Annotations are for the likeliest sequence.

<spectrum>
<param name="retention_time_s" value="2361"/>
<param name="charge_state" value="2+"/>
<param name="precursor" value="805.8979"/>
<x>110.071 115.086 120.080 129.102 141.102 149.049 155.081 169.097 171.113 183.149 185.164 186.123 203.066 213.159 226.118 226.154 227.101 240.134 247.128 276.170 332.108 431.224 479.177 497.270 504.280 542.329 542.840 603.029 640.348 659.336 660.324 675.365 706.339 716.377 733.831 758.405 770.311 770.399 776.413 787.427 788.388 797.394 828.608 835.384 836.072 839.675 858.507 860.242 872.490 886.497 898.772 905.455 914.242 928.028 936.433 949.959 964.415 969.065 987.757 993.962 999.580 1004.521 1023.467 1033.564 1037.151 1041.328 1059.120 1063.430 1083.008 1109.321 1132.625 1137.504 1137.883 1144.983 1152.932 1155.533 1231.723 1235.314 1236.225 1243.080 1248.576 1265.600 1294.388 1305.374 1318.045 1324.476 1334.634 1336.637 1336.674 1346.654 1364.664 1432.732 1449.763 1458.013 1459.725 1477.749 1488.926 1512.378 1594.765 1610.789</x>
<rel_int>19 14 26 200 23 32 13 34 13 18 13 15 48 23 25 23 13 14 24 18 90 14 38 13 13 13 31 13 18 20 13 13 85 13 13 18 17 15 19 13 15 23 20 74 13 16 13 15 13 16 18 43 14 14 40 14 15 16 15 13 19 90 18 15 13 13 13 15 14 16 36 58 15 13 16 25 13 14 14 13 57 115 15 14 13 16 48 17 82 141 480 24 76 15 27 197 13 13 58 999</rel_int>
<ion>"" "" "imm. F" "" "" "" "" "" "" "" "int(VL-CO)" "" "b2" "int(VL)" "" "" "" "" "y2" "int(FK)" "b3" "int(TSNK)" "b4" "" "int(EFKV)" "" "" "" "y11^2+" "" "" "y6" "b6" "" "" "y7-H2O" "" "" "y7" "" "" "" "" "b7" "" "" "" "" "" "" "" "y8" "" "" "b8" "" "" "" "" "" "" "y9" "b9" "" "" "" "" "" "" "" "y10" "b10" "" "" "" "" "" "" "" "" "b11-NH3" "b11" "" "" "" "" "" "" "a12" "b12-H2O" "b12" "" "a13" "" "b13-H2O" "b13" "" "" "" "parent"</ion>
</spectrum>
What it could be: {"SDEFKVETSNKVLD": "99%"}
PTMs: none
Formula: C69H111N17O27
Explained intensity: 68%
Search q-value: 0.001
Species: Homo sapiens
Order not shown by the fragments: S1-D2

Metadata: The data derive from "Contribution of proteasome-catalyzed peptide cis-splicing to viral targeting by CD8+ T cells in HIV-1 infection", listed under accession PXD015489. organism=Homo sapiens. Recorded for this sample: strain: C8166; material: T cell line cells; treatment: uninfected; extract: HLA class I-bound peptides (W6/32 immunoprecipitation). The spectra come from peptides that were not subjected to protease digestion. The mass spectrometer was Orbitrap Fusion Lumos.